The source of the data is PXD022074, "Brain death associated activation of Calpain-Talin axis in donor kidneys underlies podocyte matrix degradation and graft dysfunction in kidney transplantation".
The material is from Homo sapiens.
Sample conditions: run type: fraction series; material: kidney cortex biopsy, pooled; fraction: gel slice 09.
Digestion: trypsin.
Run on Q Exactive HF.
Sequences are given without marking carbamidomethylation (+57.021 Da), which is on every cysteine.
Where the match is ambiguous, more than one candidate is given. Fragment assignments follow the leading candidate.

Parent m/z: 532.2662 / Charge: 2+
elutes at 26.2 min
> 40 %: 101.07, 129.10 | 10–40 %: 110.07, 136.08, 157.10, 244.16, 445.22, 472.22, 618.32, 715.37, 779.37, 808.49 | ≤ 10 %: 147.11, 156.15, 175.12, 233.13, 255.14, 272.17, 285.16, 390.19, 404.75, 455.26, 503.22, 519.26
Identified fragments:
- 147.11: y1+
- 244.16: y2+
- 519.26: y5+
- 779.37: y7+
- 390.19: y7++
- 157.10: b2+
- 285.16: b3+
- 455.26: y5-CH4SO+
- 618.32: y6-CH4SO+
- 715.37: y7-CH4SO+
- 129.10: a2+
- 101.07: Imm-Q
- 136.08: Imm-Y
Proposed sequence: GVQPYAGM[Oxidation]PK (confidence 99%)
Mods: oxidation on M8
Mass error: +1.0 ppm
Cleavages seen: 5 of 9
Protein: Amino acid transporter heavy chain SLC3A1 (SLC3A1, Q07837)
Location: 61-70
Measured neutral mass: 1062.518 Da
Residues whose order the peaks leave open: G1-V2, P4-Y5, A6-M8